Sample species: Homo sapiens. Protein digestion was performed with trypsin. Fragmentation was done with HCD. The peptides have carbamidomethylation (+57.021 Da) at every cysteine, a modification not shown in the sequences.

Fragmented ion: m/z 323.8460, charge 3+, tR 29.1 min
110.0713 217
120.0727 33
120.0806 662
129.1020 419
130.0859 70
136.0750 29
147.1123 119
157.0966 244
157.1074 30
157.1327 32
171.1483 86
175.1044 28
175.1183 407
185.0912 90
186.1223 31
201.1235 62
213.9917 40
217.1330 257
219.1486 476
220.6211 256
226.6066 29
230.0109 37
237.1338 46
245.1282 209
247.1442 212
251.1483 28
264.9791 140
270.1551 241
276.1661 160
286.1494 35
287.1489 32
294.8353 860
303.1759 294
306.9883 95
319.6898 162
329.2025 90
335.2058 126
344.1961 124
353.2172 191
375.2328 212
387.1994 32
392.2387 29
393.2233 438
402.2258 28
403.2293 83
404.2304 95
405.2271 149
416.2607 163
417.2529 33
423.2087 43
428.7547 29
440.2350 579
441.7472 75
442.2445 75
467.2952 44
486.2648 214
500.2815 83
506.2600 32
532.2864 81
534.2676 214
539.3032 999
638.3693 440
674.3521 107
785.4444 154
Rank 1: SPFVVHQR (confidence 99%)
Mods: none
Chemical formula: C44H68N14O11
Bond coverage: 7 of 7
Source protein: Zinc finger protein 26 (ZNF26, P17031)
Peak identities:
* 110.0713 = H immonium
* 120.0806 = F immonium
* 157.0966 = a2
* 157.1074 = y1-H2O
* 175.1183 = y1
* 185.0912 = b2
* 217.1330 = PF-CO internal
* 219.1486 = FV-CO internal
* 220.6211 = y3++
* 237.1338 = VH internal
* 245.1282 = PF internal
* 247.1442 = FV internal
* 270.1551 = y4++
* 286.1494 = y2-NH3
* 294.8353 = y7+++
* 303.1759 = y2
* 319.6898 = y5++
* 344.1961 = PFV internal
* 393.2233 = y6++
* 423.2087 = y3-NH3
* 440.2350 = y3
* 441.7472 = y7++
* 442.2445 = y7++ 13C
* 539.3032 = y4
* 638.3693 = y5
* 785.4444 = y6